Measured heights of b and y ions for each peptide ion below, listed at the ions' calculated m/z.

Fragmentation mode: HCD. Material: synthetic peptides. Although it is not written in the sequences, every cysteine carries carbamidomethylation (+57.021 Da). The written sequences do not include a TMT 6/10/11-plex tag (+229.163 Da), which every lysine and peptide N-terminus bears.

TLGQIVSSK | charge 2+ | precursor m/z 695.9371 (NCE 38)
331.218 97 b1+
376.276 44 y1+
444.302 46 b2+
463.308 40 y2+
501.323 34 b3+
550.340 97 y3+
629.382 100 b4+
649.408 77 y4+
742.466 62 b5+
762.492 35 y5+
841.534 37 b6+
890.551 9 y6+
928.567 14 b7+
947.572 39 y7+
1015.599 5 b8+
1060.656 23 y8+

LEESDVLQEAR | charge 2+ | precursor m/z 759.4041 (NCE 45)
175.119 63 y1+
246.156 44 y2+
343.254 26 b1+
375.199 4 y3+
472.297 21 b2+
503.257 4 y4+
601.339 15 b3+
616.341 5 y5+
688.371 8 b4+
715.410 23 y6+
803.398 100 b5+
830.437 2 y7+
902.467 17 b6+
917.469 5 y8+
1015.551 4 b7+
1175.554 2 y10+

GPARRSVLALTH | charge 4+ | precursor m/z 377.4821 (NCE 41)
156.077 100 y1+
256.499 9 b5+++
257.124 14 y2+
285.510 11 b6+++
287.192 28 b1+
306.195 4 b4++
318.533 9 b7+++
356.228 5 b8+++
370.208 3 y3+
379.907 4 b9+++
384.244 5 b2+
427.762 5 b6++
455.282 24 b3+
477.296 16 b7++
533.838 25 b8++
569.356 10 b9++
611.383 5 b4+
953.584 2 b7+